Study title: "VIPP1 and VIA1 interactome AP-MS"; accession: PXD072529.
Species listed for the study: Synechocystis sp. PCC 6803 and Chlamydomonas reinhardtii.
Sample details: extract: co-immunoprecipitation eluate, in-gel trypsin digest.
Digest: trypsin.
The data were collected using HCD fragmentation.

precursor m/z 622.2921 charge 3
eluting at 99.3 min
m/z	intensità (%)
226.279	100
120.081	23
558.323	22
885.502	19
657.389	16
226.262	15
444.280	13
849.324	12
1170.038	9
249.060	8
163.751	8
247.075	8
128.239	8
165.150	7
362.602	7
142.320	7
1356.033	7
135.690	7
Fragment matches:
m/z 444.280: y4+
m/z 558.323: y5+ +N
m/z 657.389: y6+ +V
m/z 885.502: y8+ +DL
m/z 849.324: b7+
m/z 120.081: F immonium
Potential peptides: {"VEEDDNFMDLVNPVTK": "90%"}
Mods: none; Theoretical neutral mass: 1863.8560 Da; Error: -0.8 ppm; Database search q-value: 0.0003; Protein: glutamate--tRNA ligase (CHLRE_11g467547v5, A8JF35); Organism: Chlamydomonas reinhardtii